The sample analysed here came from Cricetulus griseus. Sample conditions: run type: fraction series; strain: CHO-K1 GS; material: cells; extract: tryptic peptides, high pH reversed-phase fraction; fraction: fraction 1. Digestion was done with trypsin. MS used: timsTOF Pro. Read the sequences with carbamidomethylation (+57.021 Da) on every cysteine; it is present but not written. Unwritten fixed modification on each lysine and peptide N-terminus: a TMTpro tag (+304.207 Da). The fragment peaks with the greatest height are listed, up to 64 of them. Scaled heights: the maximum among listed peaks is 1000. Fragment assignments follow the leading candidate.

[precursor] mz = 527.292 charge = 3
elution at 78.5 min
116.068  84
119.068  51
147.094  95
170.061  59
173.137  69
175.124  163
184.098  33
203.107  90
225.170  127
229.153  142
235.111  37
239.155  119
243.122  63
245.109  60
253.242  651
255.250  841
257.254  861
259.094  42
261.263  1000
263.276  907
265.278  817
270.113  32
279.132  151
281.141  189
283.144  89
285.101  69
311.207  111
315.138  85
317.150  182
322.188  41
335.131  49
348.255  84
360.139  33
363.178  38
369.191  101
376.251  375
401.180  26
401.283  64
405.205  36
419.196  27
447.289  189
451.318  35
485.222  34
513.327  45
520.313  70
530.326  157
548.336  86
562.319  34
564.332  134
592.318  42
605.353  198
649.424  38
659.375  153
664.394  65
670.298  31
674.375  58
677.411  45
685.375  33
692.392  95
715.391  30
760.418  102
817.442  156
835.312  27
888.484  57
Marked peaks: 401.283 y3, 530.326 y4, 659.375 y5, 760.418 y6, 817.442 y7, 888.484 y8, 376.251 b1, 447.289 b2, 548.336 b3, 605.353 b4, 692.392 b5, 674.375 b5-H2O, 348.255 a1, 664.394 a5
Plausible peptides:
* AATGSAGTEELLR: 99%
Modifications: only the fixed ones
Intensity explained: 18%
Bond coverage: 10 of 12
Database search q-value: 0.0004
From protein: [F-actin]-monooxygenase MICAL1 (Mical1, A0A9J7JDS3)
Position in protein: 503-515
Neutral mass: 1578.854 Da
Order not shown by the fragments: L11-R13